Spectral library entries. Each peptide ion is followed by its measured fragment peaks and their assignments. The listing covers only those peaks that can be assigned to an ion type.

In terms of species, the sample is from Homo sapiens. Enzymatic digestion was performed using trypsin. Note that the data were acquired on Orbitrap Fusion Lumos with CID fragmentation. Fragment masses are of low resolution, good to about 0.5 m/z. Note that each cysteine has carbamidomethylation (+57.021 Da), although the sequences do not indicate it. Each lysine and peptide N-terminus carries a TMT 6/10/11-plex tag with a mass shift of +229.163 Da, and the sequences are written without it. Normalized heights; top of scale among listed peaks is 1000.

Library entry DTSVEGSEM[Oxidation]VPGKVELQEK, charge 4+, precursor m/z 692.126
743.4|1000 [y9^2 or b5-H2O]
641.0|572 [b10^2]
591.5|362 [b9^2]
496.1|349 [y9^3]
582.4|309 [b9-H2O^2]
632.0|180 [b10-H2O^2]
376.3|126 [y1]
505.3|118 [y2]
866.7|115 [y11^2]
633.4|110 [y3]
793.1|106 [y10^2]
1280.6|84 [b10]
761.4|59 [b5]
946.2|57 [b14^2]
1067.2|55 [b16^2]
1281.6|54 [b10+i]
P(correct): 99%

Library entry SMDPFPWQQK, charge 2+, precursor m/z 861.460
1159.6|1000 [y7]
563.3|695 [b3]
915.5|207 [y5]
1160.5|132 [y7+i]
504.2|128 [y2]
807.4|101 [b5]
448.2|64 [b2]
376.2|62 [y1]
1062.7|51 [y6]
779.3|49 [a5]
1218.7|47 [b8]
P(correct): 99%